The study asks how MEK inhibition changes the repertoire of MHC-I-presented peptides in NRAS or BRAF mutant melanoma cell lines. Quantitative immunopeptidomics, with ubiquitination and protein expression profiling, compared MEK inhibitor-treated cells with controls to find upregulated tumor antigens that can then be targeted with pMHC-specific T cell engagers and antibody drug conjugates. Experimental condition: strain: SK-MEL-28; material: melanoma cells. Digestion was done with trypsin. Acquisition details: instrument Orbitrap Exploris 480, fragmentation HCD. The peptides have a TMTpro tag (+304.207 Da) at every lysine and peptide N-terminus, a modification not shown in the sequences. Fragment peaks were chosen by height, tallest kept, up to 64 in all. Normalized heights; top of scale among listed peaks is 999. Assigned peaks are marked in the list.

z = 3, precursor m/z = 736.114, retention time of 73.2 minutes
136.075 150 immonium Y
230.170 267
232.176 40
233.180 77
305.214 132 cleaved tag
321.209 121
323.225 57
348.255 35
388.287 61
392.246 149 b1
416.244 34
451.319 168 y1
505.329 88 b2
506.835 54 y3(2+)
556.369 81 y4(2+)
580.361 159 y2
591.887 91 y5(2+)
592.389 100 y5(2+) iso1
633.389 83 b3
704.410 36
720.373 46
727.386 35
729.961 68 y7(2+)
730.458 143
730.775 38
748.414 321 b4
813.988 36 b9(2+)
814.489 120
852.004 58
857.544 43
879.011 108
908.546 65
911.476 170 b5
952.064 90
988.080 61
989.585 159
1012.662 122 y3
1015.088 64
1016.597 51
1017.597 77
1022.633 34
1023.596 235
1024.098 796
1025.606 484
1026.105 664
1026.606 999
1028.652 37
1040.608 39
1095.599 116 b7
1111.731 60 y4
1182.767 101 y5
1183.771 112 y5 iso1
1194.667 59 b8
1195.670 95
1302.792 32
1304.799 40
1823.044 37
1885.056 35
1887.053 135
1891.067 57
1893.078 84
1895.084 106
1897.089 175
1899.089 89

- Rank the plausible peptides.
  SLQDYIAVKEK
Match confidence: 0.99

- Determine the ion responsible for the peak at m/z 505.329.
  The ion b2 gives the peak at m/z 505.329; it corresponds to the first 2 residues (SL), charge 1+.

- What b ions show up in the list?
  b1, b2, b3, b4, b5, b7, b8 and b9.